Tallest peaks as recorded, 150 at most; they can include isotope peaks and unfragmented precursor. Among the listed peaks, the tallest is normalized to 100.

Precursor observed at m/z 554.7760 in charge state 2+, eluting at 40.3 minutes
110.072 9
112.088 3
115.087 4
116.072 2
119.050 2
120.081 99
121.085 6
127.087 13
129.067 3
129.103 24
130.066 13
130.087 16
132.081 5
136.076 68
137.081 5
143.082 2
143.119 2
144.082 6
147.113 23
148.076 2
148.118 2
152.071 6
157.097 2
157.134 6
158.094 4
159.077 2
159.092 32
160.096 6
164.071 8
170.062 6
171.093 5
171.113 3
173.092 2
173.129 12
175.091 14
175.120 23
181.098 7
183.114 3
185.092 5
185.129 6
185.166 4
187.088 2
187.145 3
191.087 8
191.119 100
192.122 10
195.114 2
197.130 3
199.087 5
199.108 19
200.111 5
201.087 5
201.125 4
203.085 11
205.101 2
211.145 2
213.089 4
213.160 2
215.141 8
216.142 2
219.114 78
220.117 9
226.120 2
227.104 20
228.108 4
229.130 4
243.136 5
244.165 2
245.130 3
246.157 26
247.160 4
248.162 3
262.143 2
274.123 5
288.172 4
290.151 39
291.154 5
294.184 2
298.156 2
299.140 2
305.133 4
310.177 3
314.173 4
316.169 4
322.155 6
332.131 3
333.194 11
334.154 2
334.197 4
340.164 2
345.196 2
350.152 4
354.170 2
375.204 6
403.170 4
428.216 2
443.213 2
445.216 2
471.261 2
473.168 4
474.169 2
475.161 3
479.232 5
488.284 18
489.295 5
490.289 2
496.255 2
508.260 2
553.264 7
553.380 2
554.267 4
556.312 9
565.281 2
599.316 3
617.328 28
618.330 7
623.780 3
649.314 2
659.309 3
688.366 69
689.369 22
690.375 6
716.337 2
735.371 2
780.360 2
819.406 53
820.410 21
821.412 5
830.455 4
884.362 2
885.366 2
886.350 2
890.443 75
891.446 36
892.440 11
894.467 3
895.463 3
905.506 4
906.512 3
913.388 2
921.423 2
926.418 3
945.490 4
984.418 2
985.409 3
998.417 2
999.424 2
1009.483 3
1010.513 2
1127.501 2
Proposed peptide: AFAMAELEAR - 99%
Calculated mass: 1107.5383 Da
Mass error: -0.8 ppm
Intensity explained: 58%
Cleavages seen: 8 of 9
Observed mass: 1107.537 Da
Residues the ladder does not order: A1-F2
Explained peaks:
| m/z | ion |
|---|---|
| 112.088 | immonium R-NH3 |
| 120.081 | immonium F |
| 121.085 | immonium F 13C |
| 158.094 | y1-NH3 |
| 173.092 | internal-AE-CO |
| 175.091 | internal-AM-CO |
| 175.120 | y1 |
| 191.119 | a2 |
| 192.122 | a2 13C |
| 201.087 | internal-AE |
| 203.085 | internal-AM |
| 215.141 | internal-EL-CO |
| 216.142 | internal-EL-CO 13C |
| 219.114 | b2 |
| 220.117 | b2 13C |
| 229.130 | y2-NH3 |
| 243.136 | internal-EL |
| 246.157 | y2 |
| 247.160 | y2 13C |
| 274.123 | internal-AMA |
| 290.151 | b3 |
| 291.154 | b3 13C |
| 314.173 | internal-AEL |
| 332.131 | internal-MAE |
| 350.152 | internal-FAM |
| 375.204 | y3 |
| 443.213 | internal-AELE |
| 445.216 | internal-MAEL |
| 471.261 | y4-NH3 |
| 488.284 | y4 |
| 599.316 | y5-H2O |
| 617.328 | y5 |
| 618.330 | y5 13C |
| 688.366 | y6 |
| 689.369 | y6 13C |
| 690.375 | y6 13C2 |
| 819.406 | y7 |
| 820.410 | y7 13C |
| 821.412 | y7 13C2 |
| 890.443 | y8 |
| 891.446 | y8 13C |

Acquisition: The sample was digested using trypsin. Tandem mass spectra were obtained by HCD.